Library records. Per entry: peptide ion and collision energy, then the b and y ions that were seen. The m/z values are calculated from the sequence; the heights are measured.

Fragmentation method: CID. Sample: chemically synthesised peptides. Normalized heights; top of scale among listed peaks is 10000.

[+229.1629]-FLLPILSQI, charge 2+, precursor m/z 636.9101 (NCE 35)
260.160|1617 = y_2+;
347.193|2353 = y_3+;
377.239|1176 = b_1+;
460.277|3381 = y_4+;
490.323|6615 = b_2+;
573.361|1764 = y_5+;
603.407|10000 = b_3+;
670.413|5585 = y_6+;
783.497|1324 = y_7+;
813.544|6762 = b_5+;
926.628|8672 = b_6+;
1013.660|3234 = b_7+;
1141.718|441 = b_8+

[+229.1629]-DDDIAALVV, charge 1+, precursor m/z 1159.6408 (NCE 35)
345.197|100 = b_1+;
460.224|600 = b_2+;
575.251|2300 = b_3+;
688.335|1200 = b_4+;
759.372|2300 = b_5+;
830.409|4800 = b_6+;
943.493|9199 = b_7+;
1042.562|10000 = b_8+

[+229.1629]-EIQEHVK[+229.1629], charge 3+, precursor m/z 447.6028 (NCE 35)
306.705|2000 = y_3++;
359.213|800 = b_1+;
371.226|300 = y_4++;
376.276|7002 = y_1+;
433.732|10000 = b_5++;
472.297|900 = b_2+;
475.344|6201 = y_2+;
483.266|1500 = b_6++;
491.798|400 = y_6++;
600.355|1600 = b_3+;
612.403|900 = y_3+;
729.398|3601 = b_4+;
741.446|200 = y_4+;
866.457|200 = b_5+

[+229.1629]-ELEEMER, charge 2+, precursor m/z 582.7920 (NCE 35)
175.119|1500 = y_1+;
304.162|200 = y_2+;
359.213|2400 = b_1+;
435.202|5601 = y_3+;
472.297|2100 = b_2+;
564.245|3999 = y_4+;
601.339|5400 = b_3+;
693.287|1100 = y_5+;
730.382|10000 = b_4+;
806.371|3501 = y_6+;
861.423|4700 = b_5+;
990.465|7598 = b_6+